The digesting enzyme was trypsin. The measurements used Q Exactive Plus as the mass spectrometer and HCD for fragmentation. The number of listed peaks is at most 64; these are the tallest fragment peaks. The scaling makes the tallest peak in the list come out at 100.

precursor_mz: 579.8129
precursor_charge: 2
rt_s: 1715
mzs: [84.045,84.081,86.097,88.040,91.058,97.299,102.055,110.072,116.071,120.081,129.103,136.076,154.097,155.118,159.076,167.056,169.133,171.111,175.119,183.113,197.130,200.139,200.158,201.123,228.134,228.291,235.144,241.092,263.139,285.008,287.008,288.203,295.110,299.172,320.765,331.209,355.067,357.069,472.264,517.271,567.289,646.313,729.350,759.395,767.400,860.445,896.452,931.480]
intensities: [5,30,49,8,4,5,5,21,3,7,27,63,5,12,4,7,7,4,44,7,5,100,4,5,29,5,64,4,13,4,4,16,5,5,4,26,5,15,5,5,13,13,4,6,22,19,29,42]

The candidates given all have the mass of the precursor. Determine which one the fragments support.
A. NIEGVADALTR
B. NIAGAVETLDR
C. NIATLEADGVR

C, namely NIATLEADGVR. Matched b and y ions: 3 for A, 5 for B and 9 for C.

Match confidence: highly likely, 90%
Explained peaks:
84.05  immonium E-H2O
86.10  immonium L/I
88.04  immonium D
102.06  immonium E
175.12  y1
200.14  a2
228.13  b2
299.17  b3
331.21  y3
517.27  y5
646.31  y6
759.40  y7
860.45  y8
931.48  y9